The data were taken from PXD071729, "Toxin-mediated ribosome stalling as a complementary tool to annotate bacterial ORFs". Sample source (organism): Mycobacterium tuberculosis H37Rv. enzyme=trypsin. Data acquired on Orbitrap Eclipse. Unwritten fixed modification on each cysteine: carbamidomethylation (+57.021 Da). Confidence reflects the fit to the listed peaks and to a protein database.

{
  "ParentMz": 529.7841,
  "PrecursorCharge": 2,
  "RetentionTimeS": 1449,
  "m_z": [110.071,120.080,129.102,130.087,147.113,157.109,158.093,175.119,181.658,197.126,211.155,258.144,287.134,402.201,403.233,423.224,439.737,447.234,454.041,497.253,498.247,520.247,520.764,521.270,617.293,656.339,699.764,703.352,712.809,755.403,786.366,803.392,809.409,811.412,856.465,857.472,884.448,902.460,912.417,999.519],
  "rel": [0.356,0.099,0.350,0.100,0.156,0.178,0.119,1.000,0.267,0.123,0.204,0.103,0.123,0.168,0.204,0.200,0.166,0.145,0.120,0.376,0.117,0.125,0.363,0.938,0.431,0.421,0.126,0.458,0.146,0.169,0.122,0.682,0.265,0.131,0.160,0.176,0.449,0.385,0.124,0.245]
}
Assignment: RVPSSEVER (0.99)
Modifications: none
Formula: C43H75N15O16
Calculated monoisotopic mass: 1057.5516 Da
Precursor error: +1.9 ppm
Cleavages seen: 5 of 8
From protein: Possible transcriptional regulatory protein (Rv0744c, O53807)
Precursor neutral mass: 1057.554 Da
Order taken from the database: P3-E6
Fragment annotation: y(1) 175.119, y(3) 403.233, y(7) 803.392, y(7)++ 402.201, y(8) 902.460, b(6) 656.339, b(7) 755.403, b(8) 884.448, y(1)-H2O 157.109, y(1)-NH3 158.093, y(2)-NH3 287.134, y(7)-NH3 786.366, prec-NH3++ 521.270